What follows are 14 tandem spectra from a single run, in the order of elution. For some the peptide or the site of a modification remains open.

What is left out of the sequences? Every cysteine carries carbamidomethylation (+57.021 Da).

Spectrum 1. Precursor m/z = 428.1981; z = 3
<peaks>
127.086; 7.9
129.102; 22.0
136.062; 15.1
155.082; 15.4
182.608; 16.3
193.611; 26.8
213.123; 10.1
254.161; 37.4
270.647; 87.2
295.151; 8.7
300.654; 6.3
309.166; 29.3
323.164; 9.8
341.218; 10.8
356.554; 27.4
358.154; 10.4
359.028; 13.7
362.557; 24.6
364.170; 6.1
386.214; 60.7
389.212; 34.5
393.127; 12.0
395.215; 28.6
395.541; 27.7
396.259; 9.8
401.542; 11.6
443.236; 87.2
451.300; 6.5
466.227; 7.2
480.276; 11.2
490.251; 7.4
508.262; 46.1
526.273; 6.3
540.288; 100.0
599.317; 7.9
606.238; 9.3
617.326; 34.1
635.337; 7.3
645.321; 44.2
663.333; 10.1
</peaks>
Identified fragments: internal PG-CO at 127.09 | internal PG at 155.08 | y4 2+ at 193.61 | b2 at 254.16 | y6 2+ at 270.65 | b6-H3PO4 2+ at 323.16 | y4 at 386.21 | precursor-H3PO4 3+ at 395.54 | y5 at 443.24 | y10-H3PO4 2+ at 466.23 | b5-H3PO4 at 508.26 | y6 at 540.29 | b5 at 606.24 | b6-H3PO4 at 645.32
Ranked matches: {"RPS[Phospho]GQHPGPGGR": "fairly high"}
PTMs: phosphorylation on S3
Molecular formula: C49H80N21O18P
Calculated mass: 1281.5728 Da
Observed mass: 1281.572 Da

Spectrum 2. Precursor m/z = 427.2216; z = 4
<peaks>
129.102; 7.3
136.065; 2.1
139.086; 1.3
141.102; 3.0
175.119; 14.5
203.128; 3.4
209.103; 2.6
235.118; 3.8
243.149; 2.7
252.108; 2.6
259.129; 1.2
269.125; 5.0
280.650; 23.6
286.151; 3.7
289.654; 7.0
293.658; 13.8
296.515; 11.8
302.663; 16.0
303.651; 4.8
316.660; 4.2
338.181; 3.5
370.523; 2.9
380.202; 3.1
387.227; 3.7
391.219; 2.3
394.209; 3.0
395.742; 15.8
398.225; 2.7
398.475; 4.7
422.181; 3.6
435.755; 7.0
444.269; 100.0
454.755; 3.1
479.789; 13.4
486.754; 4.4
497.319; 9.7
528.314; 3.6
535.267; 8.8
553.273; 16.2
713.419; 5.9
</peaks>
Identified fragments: y1 at 175.12 | internal PH at 235.12 | b2-NH3 at 269.13 | b2 at 286.15 | y7 3+ at 296.52 | y6-NH3 2+ at 387.23 | internal PHR at 391.22 | y6 2+ at 395.74 | y7-NH3 2+ at 435.76 | y7 2+ at 444.27 | y8 2+ at 479.79 | y4 at 497.32 | y9 2+ at 528.31 | b5-H3PO4 at 553.27 | internal PHRPPK at 713.42
Ranked matches: {"ERPTS[Phospho]PAPHRPPKR": "fairly high", "ERPT[Phospho]SPAPHRPPKR": "very low"}
Positional isomers that this scan does not fully resolve.
PTMs: phosphorylation on S5
Molecular formula: C70H117N26O22P
Calculated mass: 1704.8573 Da
Observed mass: 1704.857 Da

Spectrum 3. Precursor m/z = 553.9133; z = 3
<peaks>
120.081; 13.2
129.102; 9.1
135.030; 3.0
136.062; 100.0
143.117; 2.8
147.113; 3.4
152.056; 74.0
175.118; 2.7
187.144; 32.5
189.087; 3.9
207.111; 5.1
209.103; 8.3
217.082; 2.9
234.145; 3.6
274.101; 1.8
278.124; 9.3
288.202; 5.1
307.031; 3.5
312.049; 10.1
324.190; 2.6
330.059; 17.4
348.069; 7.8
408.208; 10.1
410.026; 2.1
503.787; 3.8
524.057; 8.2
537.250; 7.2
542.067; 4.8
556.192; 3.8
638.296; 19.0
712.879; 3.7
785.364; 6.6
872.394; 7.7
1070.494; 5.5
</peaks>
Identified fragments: immonium F at 120.08 | y1-H2O at 129.10 | y1 at 147.11 | a2 at 187.14 | y2 at 234.15 | y4 at 408.21 | y5 at 537.25 | y6 at 638.30 | y7 at 785.36 | y8 at 872.39 | y10 at 1070.49
Ranked matches: {"TIAHS[Phospho]PTSFTESSSK": "fairly high", "T[Phospho]IAHSPTSFTESSSK": "very low"}
Positional isomers that this scan does not fully resolve.
PTMs: phosphorylation on S5
Molecular formula: C67H107N18O29P
Calculated mass: 1658.7189 Da
Observed mass: 1658.718 Da

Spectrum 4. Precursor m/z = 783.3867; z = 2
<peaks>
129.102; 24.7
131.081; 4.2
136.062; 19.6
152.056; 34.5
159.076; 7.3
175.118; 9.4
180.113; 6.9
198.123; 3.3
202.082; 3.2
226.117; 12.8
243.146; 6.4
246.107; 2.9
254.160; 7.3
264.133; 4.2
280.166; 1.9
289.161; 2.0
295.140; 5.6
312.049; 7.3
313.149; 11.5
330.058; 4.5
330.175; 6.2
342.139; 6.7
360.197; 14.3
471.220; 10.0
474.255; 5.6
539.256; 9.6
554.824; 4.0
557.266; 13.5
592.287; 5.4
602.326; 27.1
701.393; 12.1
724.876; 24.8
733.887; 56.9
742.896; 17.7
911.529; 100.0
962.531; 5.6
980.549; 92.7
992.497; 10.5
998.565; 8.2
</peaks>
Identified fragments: a2 at 131.08 | b2 at 159.08 | y1 at 175.12 | internal SN at 202.08 | internal NK at 243.15 | b3 at 246.11 | y2 at 289.16 | internal SNK at 330.18 | b4-H2O at 342.14 | y3 at 360.20 | b5-NH3 at 471.22 | y10-H3PO4 2+ at 554.82 | b6-H3PO4 at 557.27 | y5 at 602.33 | y6 at 701.39 | y8 at 911.53 | y9-H3PO4 at 980.55
Ranked matches: {"SASNKS[Phospho]PLVLEANR": "high"}
PTMs: phosphorylation on S6
Molecular formula: C62H109N20O25P
Calculated mass: 1564.7610 Da
Observed mass: 1564.759 Da

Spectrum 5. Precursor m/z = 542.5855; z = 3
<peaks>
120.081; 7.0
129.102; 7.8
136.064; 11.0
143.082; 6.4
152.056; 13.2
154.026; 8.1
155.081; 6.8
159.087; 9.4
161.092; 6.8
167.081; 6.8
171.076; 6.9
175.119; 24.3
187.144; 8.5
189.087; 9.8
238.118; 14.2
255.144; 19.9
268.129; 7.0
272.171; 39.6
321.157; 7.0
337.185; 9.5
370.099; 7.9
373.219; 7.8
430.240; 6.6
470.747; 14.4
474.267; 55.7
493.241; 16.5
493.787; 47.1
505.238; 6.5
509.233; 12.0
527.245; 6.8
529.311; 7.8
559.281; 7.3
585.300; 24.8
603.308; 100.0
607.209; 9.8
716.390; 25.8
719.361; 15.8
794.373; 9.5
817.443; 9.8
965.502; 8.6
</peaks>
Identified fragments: internal PG at 155.08 | a2 at 161.09 | b2-H2O at 171.08 | y1 at 175.12 | b2 at 189.09 | y2-NH3 at 255.14 | y2 at 272.17 | b3 at 370.10 | y3 at 373.22 | y4 at 474.27 | b6-H3PO4 at 527.25 | y5-H2O at 585.30 | y5 at 603.31 | b6-H2O at 607.21 | y6 at 716.39 | y7 at 817.44
Ranked matches: {"STT[Phospho]PGTPSTIETTPR": "medium", "STTPGT[Phospho]PSTIETTPR": "very low", "S[Phospho]TTPGTPSTIETTPR": "very low", "ST[Phospho]TPGTPSTIETTPR": "very low"}
Positional isomers that this scan does not fully resolve.
Observed mass: 1624.735 Da

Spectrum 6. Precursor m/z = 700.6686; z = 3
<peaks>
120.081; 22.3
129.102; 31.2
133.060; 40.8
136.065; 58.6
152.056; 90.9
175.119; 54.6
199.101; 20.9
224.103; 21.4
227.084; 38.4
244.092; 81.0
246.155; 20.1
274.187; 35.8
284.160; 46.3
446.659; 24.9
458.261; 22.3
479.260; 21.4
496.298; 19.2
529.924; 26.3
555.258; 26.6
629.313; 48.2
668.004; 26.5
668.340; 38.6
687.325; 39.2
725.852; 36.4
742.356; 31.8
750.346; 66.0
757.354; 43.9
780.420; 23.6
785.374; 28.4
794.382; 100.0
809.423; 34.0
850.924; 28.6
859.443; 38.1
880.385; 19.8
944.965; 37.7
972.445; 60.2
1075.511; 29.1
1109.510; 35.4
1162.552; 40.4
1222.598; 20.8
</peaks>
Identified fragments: y1 at 175.12 | y2 at 274.19 | b3-H2O at 284.16 | internal IHDI at 479.26 | y10-H3PO4 2+ at 555.26 | precursor-H3PO4 3+ at 668.00 | y12-H3PO4 2+ at 668.34 | y13-H3PO4 2+ at 725.85 | y7-H3PO4 at 757.35 | b7 at 780.42 | y14-H3PO4 2+ at 794.38 | y15-H3PO4 2+ at 850.92 | y17-H3PO4 2+ at 944.97 | y9-H3PO4 at 972.45 | y10-H3PO4 at 1109.51 | y11-H3PO4 at 1222.60
Ranked matches: {"ISTIHDILHSQGNNS[Phospho]EVR": "fairly high"}
PTMs: phosphorylation on S15
Molecular formula: C84H139N28O33P
Calculated mass: 2098.9797 Da
Observed mass: 2098.984 Da

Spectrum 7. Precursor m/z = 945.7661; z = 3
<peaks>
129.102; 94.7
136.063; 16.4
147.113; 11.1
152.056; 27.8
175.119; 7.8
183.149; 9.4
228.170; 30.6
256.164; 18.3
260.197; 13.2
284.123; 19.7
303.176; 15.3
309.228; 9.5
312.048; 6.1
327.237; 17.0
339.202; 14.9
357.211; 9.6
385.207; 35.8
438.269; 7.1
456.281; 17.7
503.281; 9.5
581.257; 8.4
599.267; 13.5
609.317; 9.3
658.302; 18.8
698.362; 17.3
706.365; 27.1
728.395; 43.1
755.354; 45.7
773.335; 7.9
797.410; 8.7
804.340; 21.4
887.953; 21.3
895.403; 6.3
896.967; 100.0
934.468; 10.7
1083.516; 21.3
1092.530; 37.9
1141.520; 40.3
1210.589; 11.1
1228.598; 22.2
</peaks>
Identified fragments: y1-H2O at 129.10 | y1 at 147.11 | b2 at 228.17 | y2 at 260.20 | internal PAD at 284.12 | b3-H2O at 309.23 | b3 at 327.24 | internal KVE-H2O at 339.20 | internal KVE at 357.21 | b4-H2O at 438.27 | b4 at 456.28 | y4 at 503.28 | internal PADSVE at 599.27 | y11-H3PO4 2+ at 658.30 | y6 at 728.40 | y13-H3PO4 2+ at 755.35 | y7-H3PO4 at 797.41 | y13 2+ at 804.34 | y7 at 895.40 | y8-H3PO4 at 934.47 | y21-H3PO4 2+ at 1141.52 | b12-H2O at 1210.59 | b12 at 1228.60
Ranked matches: {"VKVEPADSVESSPPS[Phospho]ITHS[Phospho]PQNELK": "medium", "VKVEPADSVESSPPSIT[Phospho]HS[Phospho]PQNELK": "very low"}
Positional isomers that this scan does not fully resolve.
Observed mass: 2834.276 Da

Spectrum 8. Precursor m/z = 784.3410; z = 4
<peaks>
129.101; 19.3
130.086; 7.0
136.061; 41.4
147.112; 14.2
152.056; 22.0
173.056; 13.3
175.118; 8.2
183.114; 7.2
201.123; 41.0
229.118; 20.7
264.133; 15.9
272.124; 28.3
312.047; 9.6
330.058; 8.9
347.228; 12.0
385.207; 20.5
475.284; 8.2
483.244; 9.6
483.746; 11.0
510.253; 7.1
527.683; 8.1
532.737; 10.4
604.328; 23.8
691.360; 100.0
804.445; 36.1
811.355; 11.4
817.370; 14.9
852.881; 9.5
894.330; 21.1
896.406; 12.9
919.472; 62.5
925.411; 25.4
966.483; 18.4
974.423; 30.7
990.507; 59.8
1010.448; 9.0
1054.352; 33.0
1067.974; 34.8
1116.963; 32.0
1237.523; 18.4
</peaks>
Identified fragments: y1-H2O at 129.10 | y1-NH3 at 130.09 | y1 at 147.11 | internal GD at 173.06 | a2 at 201.12 | b2 at 229.12 | y3 at 347.23 | y4 at 475.28 | y5 at 604.33 | y6 at 691.36 | y7 at 804.45 | y15-NH3 2+ at 817.37 | y8 at 919.47 | y9 at 990.51 | b21-H3PO4 2+ at 1116.96
Ranked matches: {"VES[Phospho]EESGDEEGKKHSS[Phospho]GIVADLSEQSLK": "very low", "VES[Phospho]EESGDEEGKKHS[Phospho]SGIVADLSEQSLK": "very low", "VESEES[Phospho]GDEEGKKHSS[Phospho]GIVADLSEQSLK": "very low", "VESEESGDEEGKKHS[Phospho]S[Phospho]GIVADLSEQSLK": "very low"}
Positional isomers that this scan does not fully resolve.
Observed mass: 3133.335 Da

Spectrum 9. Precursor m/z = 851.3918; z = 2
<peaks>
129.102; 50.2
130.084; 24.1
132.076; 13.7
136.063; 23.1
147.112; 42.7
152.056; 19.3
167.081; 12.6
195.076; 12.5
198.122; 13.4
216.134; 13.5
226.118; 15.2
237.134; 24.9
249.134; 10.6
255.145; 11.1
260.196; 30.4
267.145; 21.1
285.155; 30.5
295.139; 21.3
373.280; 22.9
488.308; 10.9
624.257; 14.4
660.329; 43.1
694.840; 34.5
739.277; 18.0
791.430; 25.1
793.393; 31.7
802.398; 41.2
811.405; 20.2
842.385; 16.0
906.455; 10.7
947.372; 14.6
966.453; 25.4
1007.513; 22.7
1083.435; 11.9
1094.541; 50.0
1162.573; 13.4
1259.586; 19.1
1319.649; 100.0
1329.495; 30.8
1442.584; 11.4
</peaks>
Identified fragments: y1-H2O at 129.10 | y1-NH3 at 130.08 | y1 at 147.11 | b2-H2O at 198.12 | b2 at 216.13 | internal PQ at 226.12 | y2 at 260.20 | b3-H3PO4 at 285.16 | y3 at 373.28 | y4 at 488.31 | y12 2+ at 660.33 | y13-H3PO4 2+ at 694.84 | y7 at 791.43 | precursor-H3PO4 2+ at 802.40 | precursor-H2O 2+ at 842.39 | y8 at 906.46 | y9 at 1007.51 | b10 at 1083.44 | y10 at 1094.54 | y12 at 1319.65 | b12 at 1329.50 | b13 at 1442.58
Ranked matches: {"KSS[Phospho]PQSTDTAMDLLK": "high"}
PTMs: phosphorylation on S3
Molecular formula: C67H117N18O29PS
Calculated mass: 1700.7692 Da
Observed mass: 1700.769 Da

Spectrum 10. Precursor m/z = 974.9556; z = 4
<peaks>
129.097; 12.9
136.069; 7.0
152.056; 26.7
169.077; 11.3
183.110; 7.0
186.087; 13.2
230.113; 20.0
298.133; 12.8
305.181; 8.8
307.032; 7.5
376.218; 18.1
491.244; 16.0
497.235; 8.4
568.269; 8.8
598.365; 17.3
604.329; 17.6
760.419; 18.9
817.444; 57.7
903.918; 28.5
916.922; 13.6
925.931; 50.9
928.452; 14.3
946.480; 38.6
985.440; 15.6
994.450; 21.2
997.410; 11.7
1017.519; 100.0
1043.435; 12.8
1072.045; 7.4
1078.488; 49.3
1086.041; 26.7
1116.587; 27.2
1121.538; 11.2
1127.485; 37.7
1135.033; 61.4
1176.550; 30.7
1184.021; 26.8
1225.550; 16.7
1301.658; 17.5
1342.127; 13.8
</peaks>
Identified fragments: b2-H3PO4 at 183.11 | internal QG at 186.09 | internal TQ at 230.11 | y3 at 305.18 | y4 at 376.22 | y5 at 491.24 | b6-H3PO4 at 497.24 | b7-H3PO4 at 568.27 | y6 at 604.33 | y8 at 760.42 | y9 at 817.44 | y10 at 946.48 | b20-H3PO4 2+ at 994.45 | y11 at 1017.52 | b20 2+ at 1043.44 | b22-H3PO4 2+ at 1078.49 | y12 at 1116.59 | b22 2+ at 1127.49 | b23-H3PO4 2+ at 1135.03 | b23 2+ at 1184.02 | b24-H2O 2+ at 1225.55 | y14 at 1301.66 | b27-H3PO4 2+ at 1342.13
Ranked matches: {"S[Phospho]LDGAAAVDSADRS[Phospho]PRPTSAPAITQGQVAEGGVLDASAK": "low", "S[Phospho]LDGAAAVDS[Phospho]ADRSPRPTSAPAITQGQVAEGGVLDASAK": "very low", "SLDGAAAVDS[Phospho]ADRS[Phospho]PRPTSAPAITQGQVAEGGVLDASAK": "very low", "S[Phospho]LDGAAAVDSADRSPRPT[Phospho]SAPAITQGQVAEGGVLDASAK": "very low"}
Positional isomers that this scan does not fully resolve.
Observed mass: 3895.793 Da

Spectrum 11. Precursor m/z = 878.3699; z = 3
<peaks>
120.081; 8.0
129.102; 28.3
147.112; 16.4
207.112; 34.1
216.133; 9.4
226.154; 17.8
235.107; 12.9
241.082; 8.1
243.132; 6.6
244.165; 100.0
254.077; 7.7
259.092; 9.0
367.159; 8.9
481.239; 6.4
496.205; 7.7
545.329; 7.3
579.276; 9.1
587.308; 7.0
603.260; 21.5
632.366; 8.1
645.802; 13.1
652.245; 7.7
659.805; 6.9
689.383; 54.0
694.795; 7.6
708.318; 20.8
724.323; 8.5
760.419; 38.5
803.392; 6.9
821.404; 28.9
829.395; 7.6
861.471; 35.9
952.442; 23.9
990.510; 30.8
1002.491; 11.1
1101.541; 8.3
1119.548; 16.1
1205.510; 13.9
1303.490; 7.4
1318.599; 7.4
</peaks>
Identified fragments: immonium F at 120.08 | y1-H2O at 129.10 | y1 at 147.11 | a2 at 207.11 | internal SK at 216.13 | y2-H2O at 226.15 | b2 at 235.11 | internal EE-H2O at 241.08 | internal EL at 243.13 | y2 at 244.17 | internal EE at 259.09 | y5 at 545.33 | b5 at 579.28 | y6 at 632.37 | b11-H3PO4 2+ at 652.25 | y7 at 689.38 | b6 at 708.32 | y8 at 760.42 | b7-H2O at 803.39 | b7 at 821.40 | y9 at 861.47 | b8 at 952.44 | y10 at 990.51 | y11-H2O at 1101.54 | y11 at 1119.55 | b11-H3PO4 at 1303.49
Ranked matches: {"SFSKEELMS[Phospho]S[Phospho]DLEETAGSTSIPK": "high"}
PTMs: phosphorylation on S9 and phosphorylation on S10
Molecular formula: C104H171N25O48P2S
Calculated mass: 2632.0904 Da
Observed mass: 2632.088 Da

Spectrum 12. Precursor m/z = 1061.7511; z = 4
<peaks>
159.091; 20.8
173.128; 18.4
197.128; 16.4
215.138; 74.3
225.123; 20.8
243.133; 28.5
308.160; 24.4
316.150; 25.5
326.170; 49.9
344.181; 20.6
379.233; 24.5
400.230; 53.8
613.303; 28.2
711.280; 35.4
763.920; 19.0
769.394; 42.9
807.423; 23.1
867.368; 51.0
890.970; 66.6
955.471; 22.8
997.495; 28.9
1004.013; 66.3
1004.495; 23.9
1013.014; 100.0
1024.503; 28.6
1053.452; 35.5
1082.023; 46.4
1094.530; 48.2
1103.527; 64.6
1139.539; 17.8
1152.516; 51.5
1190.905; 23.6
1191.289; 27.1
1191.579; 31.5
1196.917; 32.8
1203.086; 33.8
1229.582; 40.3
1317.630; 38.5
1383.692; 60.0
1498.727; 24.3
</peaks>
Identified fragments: immonium W at 159.09 | a2 at 215.14 | b2-H2O at 225.12 | b2 at 243.13 | internal TVD at 316.15 | b3-H2O at 326.17 | b3 at 344.18 | y3 at 400.23 | y6-H3PO4 at 613.30 | y6 at 711.28 | y8-H3PO4 at 769.39 | y8 at 867.37 | b10 at 955.47 | y9 at 1053.45 | y20-H3PO4 2+ at 1103.53 | y20 2+ at 1152.52 | y33 3+ at 1229.58
Ranked matches: {"ELTVDPTAAGDVRPIMHHPPNQIDDLETQWGVGSS[Phospho]PQR": "low", "ELTVDPTAAGDVRPIMHHPPNQIDDLETQWGVGS[Phospho]SPQR": "very low"}
Positional isomers that this scan does not fully resolve.
Observed mass: 4242.975 Da

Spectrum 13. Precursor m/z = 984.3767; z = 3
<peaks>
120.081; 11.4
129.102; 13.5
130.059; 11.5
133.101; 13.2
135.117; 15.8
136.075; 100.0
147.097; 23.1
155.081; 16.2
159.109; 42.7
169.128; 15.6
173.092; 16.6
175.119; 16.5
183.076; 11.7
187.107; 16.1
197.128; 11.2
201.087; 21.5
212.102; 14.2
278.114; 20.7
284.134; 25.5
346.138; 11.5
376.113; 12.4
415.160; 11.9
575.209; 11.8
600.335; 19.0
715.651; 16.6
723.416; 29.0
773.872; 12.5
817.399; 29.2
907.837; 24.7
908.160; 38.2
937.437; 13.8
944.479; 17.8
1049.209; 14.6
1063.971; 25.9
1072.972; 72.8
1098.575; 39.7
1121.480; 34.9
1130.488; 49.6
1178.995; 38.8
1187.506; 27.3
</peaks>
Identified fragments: no ion series assigned
Ranked matches: no peptide assigned
Observed mass: 2950.108 Da

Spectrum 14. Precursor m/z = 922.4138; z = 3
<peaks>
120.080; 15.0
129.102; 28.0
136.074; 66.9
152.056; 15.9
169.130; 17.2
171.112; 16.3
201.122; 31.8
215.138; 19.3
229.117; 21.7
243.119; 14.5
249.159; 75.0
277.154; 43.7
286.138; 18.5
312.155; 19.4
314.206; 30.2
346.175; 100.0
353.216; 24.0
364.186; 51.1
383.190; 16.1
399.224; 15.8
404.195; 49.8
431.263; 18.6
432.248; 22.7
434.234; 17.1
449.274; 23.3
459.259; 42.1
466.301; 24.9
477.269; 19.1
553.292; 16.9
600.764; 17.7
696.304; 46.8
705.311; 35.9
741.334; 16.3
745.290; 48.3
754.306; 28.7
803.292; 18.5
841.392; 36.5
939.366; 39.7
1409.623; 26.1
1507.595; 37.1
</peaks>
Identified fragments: y1-H2O at 129.10 | immonium Y at 136.07 | internal LG at 171.11 | internal SL at 201.12 | internal LT at 215.14 | internal ID at 229.12 | a2 at 249.16 | b2 at 277.15 | internal GID at 286.14 | internal SLL at 314.21 | b3-H2O at 346.18 | b3 at 364.19 | internal LGID at 399.22 | y3 at 404.20 | a4 at 449.27 | b4-H2O at 459.26 | b4 at 477.27 | y13-H3PO4 2+ at 754.31 | y13 2+ at 803.29 | y7-H3PO4 at 841.39 | y7 at 939.37 | y13-H3PO4 at 1507.60
Ranked matches: {"LYSLLGIDLTAPSNNSS[Phospho]PRDS[Phospho]PCK": "fairly high"}
PTMs: phosphorylation on S17 and phosphorylation on S21
Molecular formula: C111H183N31O45P2S
Calculated mass: 2764.2180 Da
Observed mass: 2764.220 Da

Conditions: Species: Homo sapiens. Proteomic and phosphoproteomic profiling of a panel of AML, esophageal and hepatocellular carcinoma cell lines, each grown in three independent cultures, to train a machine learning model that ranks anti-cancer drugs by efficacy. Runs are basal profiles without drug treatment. The sample: material: cancer cell line. Peptides were produced with trypsin as the protease. Acquired on Q Exactive Plus.